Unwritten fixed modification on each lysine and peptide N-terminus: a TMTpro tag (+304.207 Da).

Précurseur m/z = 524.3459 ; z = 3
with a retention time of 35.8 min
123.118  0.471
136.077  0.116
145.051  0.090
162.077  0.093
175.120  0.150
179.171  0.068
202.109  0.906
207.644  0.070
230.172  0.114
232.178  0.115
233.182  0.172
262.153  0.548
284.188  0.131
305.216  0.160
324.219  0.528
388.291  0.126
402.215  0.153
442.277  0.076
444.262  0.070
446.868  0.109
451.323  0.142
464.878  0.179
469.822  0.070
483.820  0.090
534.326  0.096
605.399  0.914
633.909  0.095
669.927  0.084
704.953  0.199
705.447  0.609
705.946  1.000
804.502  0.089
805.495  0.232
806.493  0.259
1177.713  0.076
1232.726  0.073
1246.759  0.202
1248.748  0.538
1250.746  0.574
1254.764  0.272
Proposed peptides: {"GATKPGK": "85%"}
Modified residues: only the fixed ones; Chemical formula: C52[13C]21H126N12[15N]6O18; Bond coverage: 3 of 6
Fragment matches: 451.323 is y1 +K | 605.399 is y3 +PG | 534.326 is b3 +GAT | 483.820 is b4^2+ +K | 305.216 is intact tag

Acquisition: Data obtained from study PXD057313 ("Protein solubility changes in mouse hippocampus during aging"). The specimen is from Mus musculus. The study examines how protein solubility changes in the mouse hippocampus during aging, profiling soluble and insoluble protein fractions. Samples from different ages and fractions were labelled with 18-plex TMT, pooled, and fractionated by basic pH reverse phase chromatography, so each run holds all conditions. The sample: run type: fraction series; material: hippocampus; fraction: 15. Protease used: trypsin. MS instrument: Orbitrap Exploris 480 | fragmentation: HCD.